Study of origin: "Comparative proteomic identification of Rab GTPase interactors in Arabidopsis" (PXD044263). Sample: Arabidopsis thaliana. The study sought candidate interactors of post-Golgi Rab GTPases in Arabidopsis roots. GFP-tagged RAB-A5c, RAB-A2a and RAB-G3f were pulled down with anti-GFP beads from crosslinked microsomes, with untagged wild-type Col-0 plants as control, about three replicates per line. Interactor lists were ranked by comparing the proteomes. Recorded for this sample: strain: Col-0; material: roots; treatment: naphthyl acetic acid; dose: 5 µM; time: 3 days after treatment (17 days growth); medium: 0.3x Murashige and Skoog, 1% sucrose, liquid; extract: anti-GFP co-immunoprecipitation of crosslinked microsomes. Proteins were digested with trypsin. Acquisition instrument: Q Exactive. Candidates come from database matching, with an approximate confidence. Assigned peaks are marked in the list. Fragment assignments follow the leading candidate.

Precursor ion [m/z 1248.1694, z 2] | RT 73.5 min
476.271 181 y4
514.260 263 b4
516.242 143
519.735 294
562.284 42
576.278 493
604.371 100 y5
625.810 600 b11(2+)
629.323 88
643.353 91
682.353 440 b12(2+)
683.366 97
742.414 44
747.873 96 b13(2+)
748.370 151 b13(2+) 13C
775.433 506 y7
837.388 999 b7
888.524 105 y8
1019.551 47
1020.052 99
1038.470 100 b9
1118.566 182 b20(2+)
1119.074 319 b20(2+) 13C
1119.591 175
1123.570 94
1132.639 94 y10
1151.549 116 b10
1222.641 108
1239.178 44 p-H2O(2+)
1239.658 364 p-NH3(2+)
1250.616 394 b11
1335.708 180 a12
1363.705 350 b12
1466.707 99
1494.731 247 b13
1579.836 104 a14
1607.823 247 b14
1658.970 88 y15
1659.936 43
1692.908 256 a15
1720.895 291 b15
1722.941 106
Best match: ELRDHADSNIVIMLIGNKTDLK (confidence 0.90) or LERDHADSNIVIMLIGNKTDLK (confidence 0.05)
Modifications: none
Formula: C107H183N31O35S
Calculated monoisotopic mass: 2494.3214 Da
Error: +1.2 ppm
Share of listed intensity explained: 77%
Bonds covered: 12 of 21
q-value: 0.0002
Observed mass: 2494.324 Da
Order taken from the database: E1-D4, H5-D7, S8-N9, G16-N17, T19-D20, L21-K22